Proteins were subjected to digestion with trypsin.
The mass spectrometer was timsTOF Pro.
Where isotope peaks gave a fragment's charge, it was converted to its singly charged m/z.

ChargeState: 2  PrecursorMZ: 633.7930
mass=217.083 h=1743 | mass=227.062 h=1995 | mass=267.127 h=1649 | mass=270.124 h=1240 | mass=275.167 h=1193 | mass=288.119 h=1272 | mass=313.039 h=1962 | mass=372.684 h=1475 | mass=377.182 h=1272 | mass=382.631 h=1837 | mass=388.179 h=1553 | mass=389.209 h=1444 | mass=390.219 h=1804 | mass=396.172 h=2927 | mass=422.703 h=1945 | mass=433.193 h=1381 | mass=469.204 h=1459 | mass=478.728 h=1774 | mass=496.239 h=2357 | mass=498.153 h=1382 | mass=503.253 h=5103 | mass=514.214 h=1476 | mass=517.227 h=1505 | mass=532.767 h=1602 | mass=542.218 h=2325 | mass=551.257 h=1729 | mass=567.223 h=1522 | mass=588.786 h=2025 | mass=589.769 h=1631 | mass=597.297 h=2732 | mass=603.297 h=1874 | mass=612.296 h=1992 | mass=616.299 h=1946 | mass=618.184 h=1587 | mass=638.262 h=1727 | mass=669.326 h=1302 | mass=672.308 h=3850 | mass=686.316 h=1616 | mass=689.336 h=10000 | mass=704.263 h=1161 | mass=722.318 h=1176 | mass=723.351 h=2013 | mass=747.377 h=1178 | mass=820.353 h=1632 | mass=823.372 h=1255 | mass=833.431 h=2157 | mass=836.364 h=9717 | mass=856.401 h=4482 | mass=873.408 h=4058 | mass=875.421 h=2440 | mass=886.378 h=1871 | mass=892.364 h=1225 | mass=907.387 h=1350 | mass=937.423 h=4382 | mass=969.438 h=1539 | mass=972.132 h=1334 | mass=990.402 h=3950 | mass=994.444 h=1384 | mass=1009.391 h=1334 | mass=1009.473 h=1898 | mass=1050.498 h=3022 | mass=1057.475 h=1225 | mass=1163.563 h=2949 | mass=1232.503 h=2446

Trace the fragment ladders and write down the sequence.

The precursor ion at m/z 633.7930 carries charge 2+, so its neutral mass is 1265.571 Da.

y ladder, starting at 19.018 for water plus a proton, read from the C-terminus:
y2 275.167: +256.149 = a mass that would fit K + Q
y3 389.209: +114.042 = N
y4 503.253: +114.044 = N
y5 689.336: +186.083 = W
y6 836.364: +147.028 = M(+15.99)
y7 937.423: +101.059 = T
y8 1050.498: +113.075 = L/I
Gap between the last y ion and the whole peptide (MH+): 216.08 = a mass that would fit D + T, or E + S

These singly charged ions give only part of the sequence: <216.08>LTM[+15.9949]WNN<256.149>. I and L are not distinguished.

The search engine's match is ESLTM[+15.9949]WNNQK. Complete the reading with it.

ES weighs 216.075, for the gap of 216.08.
QK weighs 256.154, for the gap of 256.149.
Whole peptide: calculated 1265.571 Da, measured 1265.571.

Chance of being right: 0.99
Annotated peaks: [(275.167, "y2"), (389.209, "y3"), (503.253, "y4"), (689.336, "y5"), (836.364, "y6"), (937.423, "y7"), (469.204, "y7^2"), (1050.498, "y8"), (217.083, "b2"), (672.308, "y5-17")]